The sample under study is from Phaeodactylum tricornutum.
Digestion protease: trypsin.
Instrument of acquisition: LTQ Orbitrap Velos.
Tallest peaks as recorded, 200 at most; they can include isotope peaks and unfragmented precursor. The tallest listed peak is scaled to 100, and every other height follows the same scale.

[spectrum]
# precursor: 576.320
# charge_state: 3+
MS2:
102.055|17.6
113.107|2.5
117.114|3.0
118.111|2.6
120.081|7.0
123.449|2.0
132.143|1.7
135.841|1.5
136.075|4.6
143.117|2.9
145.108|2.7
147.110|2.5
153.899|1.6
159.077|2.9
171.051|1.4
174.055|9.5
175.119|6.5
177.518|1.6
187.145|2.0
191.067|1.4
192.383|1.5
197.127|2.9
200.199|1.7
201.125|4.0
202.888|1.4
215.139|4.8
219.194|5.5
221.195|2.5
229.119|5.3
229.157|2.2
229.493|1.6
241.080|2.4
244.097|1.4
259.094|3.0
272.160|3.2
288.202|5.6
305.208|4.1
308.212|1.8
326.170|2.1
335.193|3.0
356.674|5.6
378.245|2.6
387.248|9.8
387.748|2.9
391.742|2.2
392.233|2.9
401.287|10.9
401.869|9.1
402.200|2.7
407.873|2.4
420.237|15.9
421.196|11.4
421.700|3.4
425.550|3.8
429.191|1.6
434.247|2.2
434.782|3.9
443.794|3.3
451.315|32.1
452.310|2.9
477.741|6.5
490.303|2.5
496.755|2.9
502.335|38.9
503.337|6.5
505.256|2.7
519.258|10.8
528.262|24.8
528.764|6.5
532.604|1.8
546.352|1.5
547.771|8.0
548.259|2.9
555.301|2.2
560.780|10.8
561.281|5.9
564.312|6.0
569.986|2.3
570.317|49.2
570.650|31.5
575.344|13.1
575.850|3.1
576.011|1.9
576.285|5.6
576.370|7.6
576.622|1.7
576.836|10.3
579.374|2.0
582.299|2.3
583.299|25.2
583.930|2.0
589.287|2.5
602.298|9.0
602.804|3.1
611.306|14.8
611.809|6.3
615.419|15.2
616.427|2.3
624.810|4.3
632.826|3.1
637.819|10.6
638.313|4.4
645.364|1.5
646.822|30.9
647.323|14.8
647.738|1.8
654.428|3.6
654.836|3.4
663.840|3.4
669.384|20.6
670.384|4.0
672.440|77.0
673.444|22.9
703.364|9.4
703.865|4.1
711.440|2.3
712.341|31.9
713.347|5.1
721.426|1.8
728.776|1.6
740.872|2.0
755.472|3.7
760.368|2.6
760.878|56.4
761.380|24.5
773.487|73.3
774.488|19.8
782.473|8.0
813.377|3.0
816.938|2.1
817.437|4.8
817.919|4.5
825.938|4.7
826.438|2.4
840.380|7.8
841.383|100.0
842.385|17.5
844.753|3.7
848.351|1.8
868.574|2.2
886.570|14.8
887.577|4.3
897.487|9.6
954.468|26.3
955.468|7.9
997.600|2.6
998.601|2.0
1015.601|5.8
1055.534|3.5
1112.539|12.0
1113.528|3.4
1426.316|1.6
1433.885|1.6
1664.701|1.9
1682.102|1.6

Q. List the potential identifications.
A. [iTRAQ8plex]-DYEELTGLTLLR (99%)

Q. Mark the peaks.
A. 175.12 = y(1), 288.20 = y(2), 401.29 = y(3), 502.34 = y(4), 615.42 = y(5), 308.21 = y(5)(2+), 672.44 = y(6), 773.49 = y(7), 387.25 = y(7)(2+), 886.57 = y(8), 443.79 = y(8)(2+), 1015.60 = y(9), 420.24 = b(1), 583.30 = b(2), 712.34 = b(3), 841.38 = b(4), 954.47 = b(5), 1055.53 = b(6), 1112.54 = b(7), 654.43 = y(6)-H2O, 755.47 = y(7)-H2O, 378.25 = y(7)-H2O(2+), 434.78 = y(8)-H2O(2+), 997.60 = y(9)-H2O, 564.31 = y(10)-NH3(2+), 645.36 = y(11)-H2O(2+), 555.30 = a(2), 570.32 = parent-H2O(3+), 159.08 = int(TG), 187.15 = int(LT-CO), 197.13 = int(LT-H2O), 215.14 = int(LT), 241.08 = int(EE-H2O), 259.09 = int(EE), 272.16 = int(LTG), 102.06 = imm(E), 136.08 = imm(Y), 113.11 = reporter, 117.11 = reporter, 118.11 = reporter, 387.75 = y(7)(2+) isotope, 503.34 = y(4) isotope, 570.65 = parent-H2O(3+) isotope, 616.43 = y(5) isotope, 673.44 = y(6) isotope, 713.35 = b(3) isotope, 774.49 = y(7) isotope, 842.39 = b(4) isotope, 887.58 = y(8) isotope, 955.47 = b(5) isotope, 998.60 = y(9)-H2O isotope

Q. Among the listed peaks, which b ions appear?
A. b1, b2, b3, b4, b5, b6 and b7.

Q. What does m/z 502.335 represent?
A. The peak at m/z 502.335 comes from y(4), that is, the last 4 residues (TLLR), charge 1+.

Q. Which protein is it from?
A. H15 domain-containing protein (PHATRDRAFT_50493, B7GE97), residues 838 to 849.